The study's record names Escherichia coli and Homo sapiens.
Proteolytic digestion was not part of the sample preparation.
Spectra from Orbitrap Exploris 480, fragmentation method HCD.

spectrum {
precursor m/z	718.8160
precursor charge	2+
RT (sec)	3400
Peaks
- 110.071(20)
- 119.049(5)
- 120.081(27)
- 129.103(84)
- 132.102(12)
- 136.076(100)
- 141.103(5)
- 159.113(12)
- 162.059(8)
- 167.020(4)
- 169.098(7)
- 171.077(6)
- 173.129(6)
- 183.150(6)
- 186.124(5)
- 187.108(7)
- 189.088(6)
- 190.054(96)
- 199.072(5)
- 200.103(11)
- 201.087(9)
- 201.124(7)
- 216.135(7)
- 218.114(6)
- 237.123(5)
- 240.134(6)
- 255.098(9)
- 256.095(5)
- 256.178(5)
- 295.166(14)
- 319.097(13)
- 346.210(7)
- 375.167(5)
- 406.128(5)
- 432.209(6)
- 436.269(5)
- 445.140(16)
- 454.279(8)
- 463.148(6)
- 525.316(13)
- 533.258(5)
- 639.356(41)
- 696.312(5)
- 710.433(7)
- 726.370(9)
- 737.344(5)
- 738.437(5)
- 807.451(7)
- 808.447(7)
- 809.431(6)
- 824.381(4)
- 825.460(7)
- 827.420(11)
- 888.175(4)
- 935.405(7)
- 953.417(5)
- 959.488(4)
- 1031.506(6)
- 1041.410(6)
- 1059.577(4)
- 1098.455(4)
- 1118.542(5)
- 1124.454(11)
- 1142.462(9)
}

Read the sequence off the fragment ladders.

The precursor at m/z 718.8160, charge 2+, has a neutral mass of 1435.617 Da.

y series, read from the C-terminus, beginning at water plus a proton (19.018):
y1 132.102: +113.084 = L/I
y2 295.166: +163.064 = Y
y? 726.370: +431.204 = residues left unassigned
y? 827.420: +101.050 = T
y? 1031.506: +204.086 = tentatively F + G, order unknown
y? 1118.542: +87.036 = S
MH+ exceeds the last y ion by 318.08, corresponding to residues left unassigned

We read the b series from the N-terminus, starting from a proton (1.007):
b1 190.054: +189.047 = M(+15.99) with the terminal +42.01
b2 319.097: +129.043 = E
b3 406.128: +87.031 = S
b4 463.148: +57.020 = G
b? 1041.410: +578.262 = residues left unassigned
b? 1142.462: +101.052 = T
Delta mass, final b ion to full peptide (MH+ minus water): 276.15 = tentatively L/I + Y, order unknown

Joining the ladders at b 463.148 and y 827.420: 147.06 = F
Joining the ladders at b 1041.410 and y 726.370: 330.15 = residues left unassigned

The steps fix (+42.01)-M(+15.99)ESGFT[330.15 Da]TYL, where a mass stands for residues that they leave open. Each L may be isoleucine.

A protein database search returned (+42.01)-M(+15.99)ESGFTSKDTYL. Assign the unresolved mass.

The gap of 330.15 is SKD, calculated 330.154.
Whole peptide: calculated 1435.618 Da, measured 1435.617.

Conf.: 0.99
Peak assignments: [(136.08, "imm. Y"), (190.05, "b1+"), (120.08, "imm. F"), (445.14, "b4-H2O+"), (295.17, "y2+"), (319.10, "b2+"), (132.10, "y1+"), (827.42, "y7+"), (1124.45, "b10-H2O+"), (1142.46, "b10+"), (726.37, "y6+"), (255.10, "b2-CH4SO+"), (162.06, "a1+"), (216.14, "internal SK"), (1041.41, "b9+"), (171.08, "internal TS-H2O"), (463.15, "b4+"), (189.09, "internal TS"), (1031.51, "y9+"), (432.21, "internal TSKD"), (406.13, "b3+"), (1118.54, "y10+")]